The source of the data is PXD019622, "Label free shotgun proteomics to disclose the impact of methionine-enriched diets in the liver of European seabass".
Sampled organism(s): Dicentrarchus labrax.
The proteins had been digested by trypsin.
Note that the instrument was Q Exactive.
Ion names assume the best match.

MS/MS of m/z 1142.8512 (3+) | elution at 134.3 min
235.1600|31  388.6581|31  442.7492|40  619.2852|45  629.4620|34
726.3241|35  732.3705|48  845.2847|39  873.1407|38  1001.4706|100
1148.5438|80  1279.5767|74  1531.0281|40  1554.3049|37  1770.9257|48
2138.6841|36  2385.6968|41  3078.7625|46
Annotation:
619.2852 → y6
732.3705 → y7
1001.4706 → y10
1148.5438 → y11
1279.5767 → y12
Best match: LFPSSLNQEDMHGDSVYNIMFGPDIC[Carbamidomethyl]GPGTK
Confidence: about even, 60%
Neutral mass: 3425.532 Da